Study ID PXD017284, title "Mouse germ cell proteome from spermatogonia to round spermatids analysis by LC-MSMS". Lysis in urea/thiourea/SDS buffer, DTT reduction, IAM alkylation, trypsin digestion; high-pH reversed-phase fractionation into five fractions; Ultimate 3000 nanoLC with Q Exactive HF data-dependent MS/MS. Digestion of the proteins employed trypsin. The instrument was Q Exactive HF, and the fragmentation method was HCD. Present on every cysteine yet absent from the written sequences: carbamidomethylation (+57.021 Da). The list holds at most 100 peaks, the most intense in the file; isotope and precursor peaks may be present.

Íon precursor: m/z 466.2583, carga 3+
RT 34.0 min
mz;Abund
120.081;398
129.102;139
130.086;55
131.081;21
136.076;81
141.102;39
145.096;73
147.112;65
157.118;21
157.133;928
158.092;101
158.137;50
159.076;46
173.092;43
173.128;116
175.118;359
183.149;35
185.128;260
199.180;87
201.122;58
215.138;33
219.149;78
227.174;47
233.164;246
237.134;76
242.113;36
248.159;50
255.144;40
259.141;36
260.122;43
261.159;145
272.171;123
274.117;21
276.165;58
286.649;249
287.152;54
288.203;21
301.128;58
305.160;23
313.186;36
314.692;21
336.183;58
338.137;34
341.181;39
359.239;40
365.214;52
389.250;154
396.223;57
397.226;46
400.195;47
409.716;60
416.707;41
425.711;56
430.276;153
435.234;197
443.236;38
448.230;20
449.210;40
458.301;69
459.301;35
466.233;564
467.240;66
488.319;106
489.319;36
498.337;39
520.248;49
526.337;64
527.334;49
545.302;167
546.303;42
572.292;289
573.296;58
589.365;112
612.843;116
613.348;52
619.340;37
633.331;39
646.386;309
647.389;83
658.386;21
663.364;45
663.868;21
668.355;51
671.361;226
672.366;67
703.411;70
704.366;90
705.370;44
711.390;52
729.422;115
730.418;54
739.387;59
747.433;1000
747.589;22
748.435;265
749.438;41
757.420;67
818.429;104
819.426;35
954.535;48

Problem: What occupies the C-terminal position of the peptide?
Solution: Arginine, i.e. R.

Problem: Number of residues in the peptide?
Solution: 13 residues long.

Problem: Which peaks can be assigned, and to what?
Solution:
a(2) 145.096
y(1)-NH3 158.092
b(2) 173.092
y(1) 175.118
a(3) 259.141
y(2) 288.203
y(3) 359.239
y(7)++ 365.214
y(4) 430.276
b(4) 443.236
y(5) 545.302
y(5) iso1 546.303
y(11)++ 612.843
y(11)++ iso1 613.348
y(6) 658.386
y(12)++ 663.364
y(12)++ iso1 663.868
a(7) 711.390
y(7) 729.422
b(7) 739.387
y(9) 954.535

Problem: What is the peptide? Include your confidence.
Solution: ATNRPQALDAALR
Assignment confidence: confident, 99%